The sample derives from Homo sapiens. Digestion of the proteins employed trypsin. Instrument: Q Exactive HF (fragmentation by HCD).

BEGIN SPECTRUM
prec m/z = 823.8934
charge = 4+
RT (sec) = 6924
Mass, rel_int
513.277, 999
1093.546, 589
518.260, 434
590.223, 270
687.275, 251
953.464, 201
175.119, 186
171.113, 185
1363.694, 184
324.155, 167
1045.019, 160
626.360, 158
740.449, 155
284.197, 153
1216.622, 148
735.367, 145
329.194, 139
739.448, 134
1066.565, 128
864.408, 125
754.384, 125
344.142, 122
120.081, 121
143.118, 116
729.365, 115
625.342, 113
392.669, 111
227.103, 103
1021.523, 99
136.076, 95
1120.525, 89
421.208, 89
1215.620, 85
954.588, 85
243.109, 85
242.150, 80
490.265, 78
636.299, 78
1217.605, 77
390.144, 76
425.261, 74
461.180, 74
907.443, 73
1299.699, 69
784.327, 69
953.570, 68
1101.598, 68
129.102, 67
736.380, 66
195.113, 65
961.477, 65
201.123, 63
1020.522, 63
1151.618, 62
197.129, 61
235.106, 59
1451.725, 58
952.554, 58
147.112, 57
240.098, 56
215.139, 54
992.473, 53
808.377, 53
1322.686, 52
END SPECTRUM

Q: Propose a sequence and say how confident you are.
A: NQM[Oxidation]AEPPPPEPPAGPSEVEQQLQAEAEHLR (0.99)

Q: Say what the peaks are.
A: 175.12 -> y1; 243.11 -> b2; 324.16 -> int EPP; 390.14 -> b3; 421.21 -> int EPPP; 425.26 -> y3; 461.18 -> b4; 518.26 -> int PPPPE; 590.22 -> b5; 625.34 -> y5; 687.28 -> b6; 729.37 -> y20+++; 736.38 -> y6-H2O; 754.38 -> y6; 784.33 -> b7; 1045.02 -> y19++; 1066.57 -> y9; 1093.55 -> y20++; 1322.69 -> y11; 1451.73 -> y12
Likely interfering peptide: AVIFDM[Oxidation]GGVLIPSPGR, 2+, precursor 822.94. Ions: 171.11 -> b2; 284.20 -> b3; 329.19 -> y3; 513.28 -> y5; 626.36 -> y6; 739.45 -> y7; 952.55 -> y10